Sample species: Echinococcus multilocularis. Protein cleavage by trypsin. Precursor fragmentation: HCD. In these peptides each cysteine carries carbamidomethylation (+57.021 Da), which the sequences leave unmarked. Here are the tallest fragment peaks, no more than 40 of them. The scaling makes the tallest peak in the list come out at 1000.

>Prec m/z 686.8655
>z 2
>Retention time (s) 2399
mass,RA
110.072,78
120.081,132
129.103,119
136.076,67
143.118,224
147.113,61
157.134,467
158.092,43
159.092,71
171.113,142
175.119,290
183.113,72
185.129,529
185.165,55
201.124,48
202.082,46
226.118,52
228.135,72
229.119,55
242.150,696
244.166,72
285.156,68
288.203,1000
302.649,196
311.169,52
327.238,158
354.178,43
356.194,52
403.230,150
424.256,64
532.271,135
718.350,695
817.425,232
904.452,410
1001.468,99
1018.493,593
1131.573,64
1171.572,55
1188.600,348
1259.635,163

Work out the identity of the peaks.
- 175.12: y1+
- 288.20: y2+
- 403.23: y3+
- 532.27: y4+
- 718.35: y5+
- 817.43: y6+
- 904.45: y7+
- 1018.49: y8+
- 1131.57: y9+
- 1188.60: y10+
- 1259.64: y11+
- 185.13: b2+
- 242.15: b3+
- 158.09: y1-NH3+
- 1001.47: y8-NH3+
- 1171.57: y10-NH3+
- 157.13: a2+
- 143.12: int. GL-CO
- 171.11: int. GL
- 201.12: int. DL-CO
- 202.08: int. NS
- 228.14: int. LN
- 229.12: int. DL
- 285.16: int. GLN
- 356.19: int. AGLN
- 159.09: Imm-W

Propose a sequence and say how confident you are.
* IAGLNSVWEDLR	0.99